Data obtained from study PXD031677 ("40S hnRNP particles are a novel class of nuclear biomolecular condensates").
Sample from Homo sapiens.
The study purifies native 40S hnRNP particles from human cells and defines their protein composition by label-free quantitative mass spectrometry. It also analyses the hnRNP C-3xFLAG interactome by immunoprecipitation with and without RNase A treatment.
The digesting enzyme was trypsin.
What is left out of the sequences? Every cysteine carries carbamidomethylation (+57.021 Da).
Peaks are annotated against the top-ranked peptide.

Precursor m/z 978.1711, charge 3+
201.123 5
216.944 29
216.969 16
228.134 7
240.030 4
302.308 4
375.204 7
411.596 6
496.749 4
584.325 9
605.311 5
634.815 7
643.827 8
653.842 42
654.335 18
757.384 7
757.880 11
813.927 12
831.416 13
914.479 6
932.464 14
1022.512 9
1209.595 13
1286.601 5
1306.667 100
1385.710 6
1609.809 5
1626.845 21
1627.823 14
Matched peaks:
- y(3), 375.20
- y(11), 1209.60
- y(11)(2+), 605.31
- y(12), 1306.67
- y(12)(2+), 653.84
- b(9), 1022.51
- b(11)(2+), 643.83
- b(12), 1385.71
- b(13)(2+), 757.38
- b(14), 1626.85
- b(14)(2+), 813.93
- b(11)-18(2+), 634.82
- b(14)-17, 1609.81
- internal TV, 201.12
- internal VQ, 228.13
- b(13)(2+) iso1, 757.88
Possible peptides:
1) KPKNENPVDYTVQIPPSTTYAITPMK (confidence 90%)
Formula: C132H210N32O41S
Explained intensity: 65%
Backbone bonds with an ion: 7 of 25
Protein match: Interleukin enhancer-binding factor 3 (ILF3, Q12906)